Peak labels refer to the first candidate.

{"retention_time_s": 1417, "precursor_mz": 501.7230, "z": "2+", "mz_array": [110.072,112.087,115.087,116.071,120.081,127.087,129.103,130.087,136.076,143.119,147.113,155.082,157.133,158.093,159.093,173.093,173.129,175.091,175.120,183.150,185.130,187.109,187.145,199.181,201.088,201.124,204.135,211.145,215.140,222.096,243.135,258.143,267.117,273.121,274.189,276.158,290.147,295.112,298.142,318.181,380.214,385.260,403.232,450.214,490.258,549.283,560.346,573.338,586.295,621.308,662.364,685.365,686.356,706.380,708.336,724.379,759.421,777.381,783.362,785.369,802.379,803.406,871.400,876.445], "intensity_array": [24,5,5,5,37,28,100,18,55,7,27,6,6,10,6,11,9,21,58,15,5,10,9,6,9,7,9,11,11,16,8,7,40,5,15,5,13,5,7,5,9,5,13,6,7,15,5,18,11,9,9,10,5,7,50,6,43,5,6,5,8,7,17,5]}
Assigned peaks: {"y(1) +R": 175.120, "y(2) +V": 274.189, "y(3) +E": 403.232, "y(5) +MS": 621.308, "y(6) +S": 708.336, "y(7) +Y": 871.400, "b(2) +MY": 295.112, "y(1)-NH3": 158.093, "a(2)": 267.117, "imm R-NH3": 112.087, "imm Y": 136.076}
ID: MYSMSEVR [0.99]
Mods: none
Elemental formula: C41H67N11O14S2
Calculated monoisotopic mass: 1001.4310 Da
Explained intensity: 29%
Bonds covered: 6 of 7
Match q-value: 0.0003
Measured neutral mass: 1001.431 Da
Residues whose order the peaks leave open: M4-S5

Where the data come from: Peptides were produced with trypsin as the protease. Fragmentation used: HCD.